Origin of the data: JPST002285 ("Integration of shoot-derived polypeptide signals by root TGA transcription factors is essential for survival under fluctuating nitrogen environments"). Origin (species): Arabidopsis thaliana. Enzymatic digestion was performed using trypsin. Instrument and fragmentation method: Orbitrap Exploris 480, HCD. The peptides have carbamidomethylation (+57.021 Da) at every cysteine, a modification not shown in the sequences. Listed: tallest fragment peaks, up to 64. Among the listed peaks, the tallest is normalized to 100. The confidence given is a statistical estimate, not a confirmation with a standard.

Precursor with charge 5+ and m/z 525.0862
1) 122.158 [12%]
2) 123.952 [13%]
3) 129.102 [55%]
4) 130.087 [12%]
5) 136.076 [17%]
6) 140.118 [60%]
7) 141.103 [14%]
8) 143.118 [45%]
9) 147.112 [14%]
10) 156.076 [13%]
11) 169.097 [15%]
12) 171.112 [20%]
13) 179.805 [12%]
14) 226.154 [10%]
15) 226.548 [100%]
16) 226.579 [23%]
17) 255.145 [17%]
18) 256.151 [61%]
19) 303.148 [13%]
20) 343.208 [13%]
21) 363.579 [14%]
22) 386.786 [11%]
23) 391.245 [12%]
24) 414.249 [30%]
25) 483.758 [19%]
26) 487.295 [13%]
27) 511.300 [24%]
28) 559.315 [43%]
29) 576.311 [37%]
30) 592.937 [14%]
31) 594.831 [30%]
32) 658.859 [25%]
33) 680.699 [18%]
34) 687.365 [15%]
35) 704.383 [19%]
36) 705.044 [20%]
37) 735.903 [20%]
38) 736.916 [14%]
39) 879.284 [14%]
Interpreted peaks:
  343.208 y3 +APR
  511.300 y5 +PA
  256.151 y5^2+
  559.315 y12^2+
  594.831 y13^2+ +A
  658.859 y14^2+ +Q
  687.365 y15^2+ +G
  735.903 y16^2+ +P
  414.249 b3 +RKE
  576.311 b10^2+
  680.699 b20^3+
  704.383 b21^3+ +A
  255.145 y2-NH3
Top candidate: RKEDTPKPAQPGQAPRPAGGAPAAPR
P(correct): 0.90
Modified residues: none; Matched intensity: 38%